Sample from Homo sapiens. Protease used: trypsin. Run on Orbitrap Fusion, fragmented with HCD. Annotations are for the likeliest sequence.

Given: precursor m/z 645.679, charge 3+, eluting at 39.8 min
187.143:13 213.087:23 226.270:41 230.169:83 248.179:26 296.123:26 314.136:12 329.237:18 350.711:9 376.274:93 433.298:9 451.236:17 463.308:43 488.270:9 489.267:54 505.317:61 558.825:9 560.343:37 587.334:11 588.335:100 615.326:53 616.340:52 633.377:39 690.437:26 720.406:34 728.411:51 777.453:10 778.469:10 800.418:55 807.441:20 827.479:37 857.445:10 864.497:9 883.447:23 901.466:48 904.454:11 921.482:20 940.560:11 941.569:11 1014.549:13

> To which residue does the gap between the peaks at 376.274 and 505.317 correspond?
The separation is 129.043, consistent with glutamate (E) at residue mass 129.043.

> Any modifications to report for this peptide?
Yes, this peptide carries a TMT 6/10/11-plex tag on the N-terminus, carbamidomethylation on C2 and a TMT 6/10/11-plex tag on K13.

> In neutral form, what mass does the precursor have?
From (m/z − 1.00728) × 3 we get 1934.015 Da.

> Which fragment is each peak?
[(376.274, "y1"), (505.317, "y2"), (633.377, "y3"), (720.406, "y4"), (807.441, "y5"), (921.482, "y6"), (329.237, "b1"), (489.267, "b2"), (588.335, "b3"), (800.418, "b5"), (901.466, "b6"), (1014.549, "b7"), (904.454, "y6-NH3"), (883.447, "b6-H2O"), (560.343, "a3"), (213.087, "int(PD)"), (296.123, "int(PDT-H2O)"), (314.136, "int(PDT)"), (230.169, "intact tag")]

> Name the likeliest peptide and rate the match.
(tmt)-VC(cam)VPDTLNSSQEK(tmt), probability 99%

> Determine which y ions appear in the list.
y1, y2, y3, y4, y5 and y6.

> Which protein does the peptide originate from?
Kinesin-like protein KIF20B (KIF20B, Q96Q89), residues 479 to 491.

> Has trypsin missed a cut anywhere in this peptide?
It has none.